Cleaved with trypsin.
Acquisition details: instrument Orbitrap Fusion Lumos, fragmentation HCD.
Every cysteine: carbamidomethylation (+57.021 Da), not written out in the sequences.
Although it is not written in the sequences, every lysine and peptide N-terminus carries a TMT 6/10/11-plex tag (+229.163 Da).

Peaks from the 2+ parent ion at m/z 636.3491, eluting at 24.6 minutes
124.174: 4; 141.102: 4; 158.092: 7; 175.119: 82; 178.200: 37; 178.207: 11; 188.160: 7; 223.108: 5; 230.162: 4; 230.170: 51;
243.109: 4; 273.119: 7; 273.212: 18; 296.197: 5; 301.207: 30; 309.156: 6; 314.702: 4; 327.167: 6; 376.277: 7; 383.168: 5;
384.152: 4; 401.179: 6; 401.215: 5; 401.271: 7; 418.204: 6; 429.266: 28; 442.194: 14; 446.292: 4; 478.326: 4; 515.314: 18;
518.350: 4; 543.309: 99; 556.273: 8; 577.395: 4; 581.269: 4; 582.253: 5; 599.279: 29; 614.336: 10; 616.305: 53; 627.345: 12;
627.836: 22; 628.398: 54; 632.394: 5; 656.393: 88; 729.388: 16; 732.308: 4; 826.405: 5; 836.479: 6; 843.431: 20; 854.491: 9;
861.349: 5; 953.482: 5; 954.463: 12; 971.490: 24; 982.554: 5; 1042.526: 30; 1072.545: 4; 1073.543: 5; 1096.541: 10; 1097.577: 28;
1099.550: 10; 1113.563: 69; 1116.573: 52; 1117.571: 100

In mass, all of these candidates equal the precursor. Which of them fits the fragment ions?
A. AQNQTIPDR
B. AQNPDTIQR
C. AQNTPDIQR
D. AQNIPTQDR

Which one? D, AQNIPTQDR. Matched b and y ions: 9 for A, 8 for B, 8 for C and 13 for D.

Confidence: almost certain, 99%
Marked peaks:
175.119 → y1
418.204 → y3
616.305 → y5
729.388 → y6
843.431 → y7
971.490 → y8
301.207 → b1
429.266 → b2
543.309 → b3
656.393 → b4
854.491 → b6
982.554 → b7
1097.577 → b8
158.092 → y1-NH3
273.119 → y2-NH3
401.179 → y3-NH3
599.279 → y5-NH3
826.405 → y7-NH3
953.482 → y8-H2O
954.463 → y8-NH3
836.479 → b6-H2O
273.212 → a1
401.271 → a2
515.314 → a3
628.398 → a4
627.345 → prec-H2O^2
627.836 → prec-NH3^2
243.109 → internal QN
309.156 → internal PTQ-H2O
327.167 → internal PTQ
442.194 → internal PTQD
230.170 → whole tag